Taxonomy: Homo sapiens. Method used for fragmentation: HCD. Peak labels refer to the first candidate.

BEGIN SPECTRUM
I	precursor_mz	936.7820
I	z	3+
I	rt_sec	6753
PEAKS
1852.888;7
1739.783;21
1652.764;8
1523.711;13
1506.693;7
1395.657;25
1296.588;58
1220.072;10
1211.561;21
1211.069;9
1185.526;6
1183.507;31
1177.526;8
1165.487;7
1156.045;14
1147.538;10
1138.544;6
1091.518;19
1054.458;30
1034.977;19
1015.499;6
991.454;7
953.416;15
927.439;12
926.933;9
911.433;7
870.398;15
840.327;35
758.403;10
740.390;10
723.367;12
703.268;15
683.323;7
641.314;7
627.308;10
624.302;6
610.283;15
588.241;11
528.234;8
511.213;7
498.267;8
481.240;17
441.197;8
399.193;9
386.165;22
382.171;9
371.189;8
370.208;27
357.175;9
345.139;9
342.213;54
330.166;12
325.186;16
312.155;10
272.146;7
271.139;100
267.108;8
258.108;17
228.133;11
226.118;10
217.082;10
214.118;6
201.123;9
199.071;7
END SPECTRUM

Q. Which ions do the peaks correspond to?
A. 386.165 y3 | 588.241 y5 | 703.268 y6 | 840.327 y7 | 953.416 y8 | 1054.458 y9 | 1183.507 y10 | 1296.588 y11 | 1395.657 y12 | 1523.711 y13 | 1652.764 y14 | 1739.783 y15 | 870.398 y15 2+ | 1852.888 y16 | 926.933 y16 2+ | 991.454 y17 2+ | 1034.977 y18 2+ | 1091.518 y19 2+ | 1156.045 y20 2+ | 1220.072 y21 2+ | 271.139 b3 | 370.208 b4 | 498.267 b5 | 627.308 b6 | 740.390 b7 | 1165.487 y10-H2O | 1506.693 y13-NH3 | 1147.538 y20-NH3 2+ | 1211.069 y21-H2O 2+ | 1211.561 y21-NH3 2+ | 481.240 b5-NH3 | 610.283 b6-NH3 | 723.367 b7-NH3 | 342.213 a4 | 199.071 int(SE-H2O) | 201.123 int(LS) | 214.118 int(NV) | 217.082 int(SE) | 228.133 int(VQ) | 258.108 int(QE) | 267.108 int(HE) | 312.155 int(ELS-H2O) | 330.166 int(ELS) | 345.139 int(SEQ) | 357.175 int(VQE) | 371.189 int(QEL) | 927.439 y16 2+ 13C

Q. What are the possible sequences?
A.
#1 VGNVQELSELSEQVLETLHDAMHET [0.99]

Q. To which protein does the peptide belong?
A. Collagen alpha-3(VI) chain (COL6A3, P12111), residues 1799 to 1823.